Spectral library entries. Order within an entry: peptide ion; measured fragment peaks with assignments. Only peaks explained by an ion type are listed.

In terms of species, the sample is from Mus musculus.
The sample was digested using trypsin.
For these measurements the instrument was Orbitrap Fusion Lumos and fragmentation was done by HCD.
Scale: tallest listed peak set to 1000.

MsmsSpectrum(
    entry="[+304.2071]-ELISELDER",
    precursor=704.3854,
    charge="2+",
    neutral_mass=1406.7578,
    MZ=[158.092, 175.119, 217.082, 286.151, 287.135, 304.161, 305.214, 402.162, 406.262, 419.188, 434.257, 532.272, 547.341, 632.430, 660.424, 695.378, 747.457, 748.346, 848.504, 858.488, 861.429, 876.498, 974.514, 989.582, 1104.608],
    rel_int=[27, 245, 28, 25, 46, 1000, 81, 30, 26, 27, 161, 85, 168, 23, 158, 23, 55, 48, 27, 31, 35, 96, 122, 22, 213],
    assignment=["y1-NH3", "y1", "SE internal", "y2-H2O", "y2-NH3", "y2", "tag ion", "y3-NH3", "a1", "y3", "b1", "y4", "b2", "a3", "b3", "precursor-H2O++", "b4", "y6", "a5", "b5-H2O", "y7", "b5", "y8", "b6", "b7"]
)
Assignment confidence: 99%

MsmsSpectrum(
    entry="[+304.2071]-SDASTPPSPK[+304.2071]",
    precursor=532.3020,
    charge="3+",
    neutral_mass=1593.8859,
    MZ=[157.097, 185.092, 195.113, 274.690, 282.145, 305.214, 309.200, 318.206, 366.732, 392.246, 406.254, 415.258, 451.320, 507.273, 548.372, 578.310, 617.394, 635.404, 637.347, 647.331, 665.342, 714.446, 732.457, 738.394, 748.379, 766.390, 829.509],
    rel_int=[106, 152, 82, 523, 166, 261, 42, 98, 138, 81, 41, 925, 507, 382, 1000, 322, 36, 280, 76, 284, 466, 41, 406, 190, 406, 406, 61],
    assignment=["PS-CO internal", "PS internal", "PP internal", "y2++", "PPS internal", "tag ion", "y3-H2O++", "y3++", "y4++", "b1", "y5-H2O++", "y5++", "y1", "b2", "y2", "b3", "y3-H2O", "y3", "a4", "b4-H2O", "b4", "y4-H2O", "y4", "a5", "b5-H2O", "b5", "y5"]
)
Assignment confidence: 99%

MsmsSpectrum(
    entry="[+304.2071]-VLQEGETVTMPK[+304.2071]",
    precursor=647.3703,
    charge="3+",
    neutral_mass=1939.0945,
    MZ=[173.128, 183.112, 187.071, 201.123, 270.108, 274.690, 284.160, 288.118, 302.171, 305.214, 376.287, 404.282, 451.319, 517.366, 548.372, 617.429, 645.424, 679.413, 757.441, 774.467, 780.459, 831.488, 932.534, 960.530, 1043.567, 1061.578, 1243.682],
    rel_int=[68, 26, 54, 35, 73, 140, 92, 32, 23, 94, 31, 168, 261, 191, 1000, 18, 296, 69, 24, 261, 114, 134, 34, 256, 123, 91, 58],
    assignment=["TV-CO internal", "TV-H2O internal", "EG internal", "TV internal", "GET-H2O internal", "y2++", "TVT-H2O internal", "GET internal", "TVT internal", "tag ion", "a1", "b1", "y1", "b2", "y2", "a3", "b3", "y3", "b4-NH3", "b4", "y4", "b5", "a6", "b6", "b7-H2O", "b7", "b9-H2O"]
)
Assignment confidence: 99%

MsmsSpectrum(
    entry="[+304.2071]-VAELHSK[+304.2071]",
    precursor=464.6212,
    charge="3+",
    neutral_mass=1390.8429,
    MZ=[110.071, 201.087, 223.155, 225.098, 251.150, 305.214, 329.203, 338.209, 376.288, 385.746, 394.751, 404.282, 427.756, 451.320, 458.617, 471.272, 475.319, 494.790, 520.341, 538.351, 576.367, 604.362, 657.399, 675.409, 689.450, 717.445, 788.493, 826.508, 854.503, 988.571],
    rel_int=[726, 19, 34, 55, 91, 121, 143, 192, 77, 34, 30, 255, 46, 270, 29, 38, 292, 27, 37, 847, 143, 1000, 43, 198, 108, 455, 30, 24, 21, 23],
    assignment=["imm(H)", "AE internal", "LH-CO internal", "HS internal", "LH internal", "tag ion", "y3-H2O++", "y3++", "a1", "y4-H2O++", "y4++", "b1", "b5++", "y1", "precursor-H2O+++", "b6++", "b2", "y6++", "y2-H2O", "y2", "a3", "b3", "y3-H2O", "y3", "a4", "b4", "y4", "a5", "b5", "y6"]
)
Assignment confidence: 99%

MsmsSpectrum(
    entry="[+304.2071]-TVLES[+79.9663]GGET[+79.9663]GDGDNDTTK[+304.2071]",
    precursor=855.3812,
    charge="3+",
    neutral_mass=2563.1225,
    MZ=[230.077, 305.214, 406.262, 451.320, 477.335, 487.320, 505.330, 552.367, 590.419, 618.414, 653.415, 747.456, 750.432, 768.442, 816.479, 873.500, 882.484, 930.520, 997.511, 1054.534, 1059.563, 1157.538],
    rel_int=[92, 292, 335, 1000, 86, 99, 722, 832, 94, 968, 652, 242, 116, 334, 146, 207, 220, 353, 97, 128, 236, 68],
    assignment=["DN internal", "tag ion", "b1", "y1", "a2", "b2-H2O", "b2", "y2", "a3", "b3", "y3", "b4", "y4-H2O", "y4", "b5-H3PO4", "b6-H3PO4", "y5", "b7-H3PO4", "y6", "y7", "b8-H3PO4", "b8"]
)
Assignment confidence: 99%

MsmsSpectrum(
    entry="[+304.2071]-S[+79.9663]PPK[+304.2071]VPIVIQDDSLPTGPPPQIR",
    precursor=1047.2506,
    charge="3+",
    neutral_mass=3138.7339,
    MZ=[175.119, 305.214, 310.212, 436.255, 500.825, 550.359, 593.340, 610.366, 627.414, 655.428, 690.393, 707.419, 726.482, 764.441, 865.489, 945.516, 962.540, 1099.708, 1162.656, 1277.684, 1392.710, 1393.713, 1520.771, 1943.055, 1944.063],
    rel_int=[329, 629, 143, 187, 149, 331, 167, 223, 221, 302, 170, 379, 272, 358, 185, 163, 1000, 131, 498, 292, 149, 155, 172, 275, 398],
    assignment=["y1", "tag ion", "VPI internal", "PPQI internal", "b4-H3PO4++", "b5-H3PO4++", "y5-NH3", "y5", "PPK[+304.2071] internal", "b7-H3PO4++", "y6-NH3", "y6", "PPK[+304.2071]V internal", "y7", "y8", "y9-NH3", "y9", "b5-H3PO4", "y11", "y12", "y13", "y13 isotope", "y14", "y18", "y18 isotope"]
)
Assignment confidence: 99%